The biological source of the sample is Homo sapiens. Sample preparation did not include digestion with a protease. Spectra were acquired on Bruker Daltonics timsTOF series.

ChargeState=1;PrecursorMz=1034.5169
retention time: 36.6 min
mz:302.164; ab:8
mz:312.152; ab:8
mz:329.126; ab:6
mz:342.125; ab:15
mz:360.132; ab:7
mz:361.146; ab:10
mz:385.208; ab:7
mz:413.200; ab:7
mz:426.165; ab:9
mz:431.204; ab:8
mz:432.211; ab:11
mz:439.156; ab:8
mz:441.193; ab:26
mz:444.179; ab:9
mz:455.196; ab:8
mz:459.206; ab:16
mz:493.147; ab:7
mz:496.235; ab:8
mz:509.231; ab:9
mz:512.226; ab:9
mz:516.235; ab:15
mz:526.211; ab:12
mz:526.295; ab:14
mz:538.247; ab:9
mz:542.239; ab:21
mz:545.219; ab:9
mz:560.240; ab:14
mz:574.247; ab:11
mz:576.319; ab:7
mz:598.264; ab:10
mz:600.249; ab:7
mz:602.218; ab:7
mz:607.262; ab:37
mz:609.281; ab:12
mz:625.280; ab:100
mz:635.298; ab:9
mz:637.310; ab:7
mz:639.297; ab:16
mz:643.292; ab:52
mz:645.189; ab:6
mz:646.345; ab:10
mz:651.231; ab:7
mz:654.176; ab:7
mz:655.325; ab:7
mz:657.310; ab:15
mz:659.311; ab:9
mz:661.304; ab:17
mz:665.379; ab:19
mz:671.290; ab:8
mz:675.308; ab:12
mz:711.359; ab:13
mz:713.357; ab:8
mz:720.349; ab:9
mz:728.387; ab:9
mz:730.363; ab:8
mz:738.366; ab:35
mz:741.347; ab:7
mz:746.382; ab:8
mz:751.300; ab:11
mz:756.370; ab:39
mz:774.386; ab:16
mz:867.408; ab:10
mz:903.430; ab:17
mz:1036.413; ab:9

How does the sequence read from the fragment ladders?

For precursor m/z 1034.5169 and charge 1+: neutral mass 1033.510 Da.

b series read N-terminus first; origin at a proton (1.007):
b(n) 360.132: +359.125 = unidentified residues
b(n) 459.206: +99.074 = V
b(n) 560.240: +101.034 = T
b(n) 661.304: +101.064 = T
b(n) 774.386: +113.082 = L/I
b(n) 903.430: +129.044 = E
Last b -> MH+ - H2O (whole peptide): 113.08 = L/I

These steps get as far as <gap 359.125>VTTLEL, leaving the gaps open. Any L could be I.

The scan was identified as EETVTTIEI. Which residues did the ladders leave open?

- EET: calculated 359.133, observed 359.125
Peptide mass: 1033.518 Da (calculated).

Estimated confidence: high, 99%
Labelled peaks: 643.29 -> b6-H2O; 756.37 -> b7-H2O; 441.19 -> b4-H2O; 542.24 -> b5-H2O; 903.43 -> b8; 661.30 -> b6; 774.39 -> b7; 459.21 -> b4; 560.24 -> b5; 746.38 -> a7; 302.16 -> int TVT; 360.13 -> b3; 576.32 -> y5